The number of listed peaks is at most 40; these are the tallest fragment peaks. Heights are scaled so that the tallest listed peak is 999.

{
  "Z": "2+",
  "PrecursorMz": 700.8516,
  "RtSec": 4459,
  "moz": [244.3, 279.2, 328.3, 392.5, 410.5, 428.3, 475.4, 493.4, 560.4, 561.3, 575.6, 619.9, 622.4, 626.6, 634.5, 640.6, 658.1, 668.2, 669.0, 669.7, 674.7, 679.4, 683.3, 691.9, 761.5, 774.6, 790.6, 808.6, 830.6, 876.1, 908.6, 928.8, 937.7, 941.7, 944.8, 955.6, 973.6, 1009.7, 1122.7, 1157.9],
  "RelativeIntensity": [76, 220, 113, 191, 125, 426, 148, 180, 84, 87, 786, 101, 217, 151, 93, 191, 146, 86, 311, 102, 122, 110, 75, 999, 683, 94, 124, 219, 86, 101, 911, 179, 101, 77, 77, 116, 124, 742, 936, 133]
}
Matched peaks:
y2	244.3
y4	428.3
y5	575.6
y6	674.7
y7	761.5
y8	908.6
y9	1009.7
y10	1122.7
b2	279.2
b3	392.5
b4	493.4
b5	640.6
b8	973.6
b10	1157.9
y4-H2O	410.5
y11-H2O++	626.6
b4-H2O	475.4
b5-H2O	622.4
b7-H2O	808.6
b8-H2O	955.6
parent-H2O++	691.9
Likeliest peptide: MM[Oxidation]LTFSVFPSPK, 55%; or M[Oxidation]MLTFSVFPSPK, 40%
Neutral mass: 1399.689 Da

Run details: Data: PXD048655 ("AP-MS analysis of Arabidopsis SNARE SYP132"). The sample analysed here came from Arabidopsis thaliana. The digestion used trypsin. Data were collected with CID fragmentation on LTQ Orbitrap Elite. Expect fragment mass errors of up to 0.5 m/z.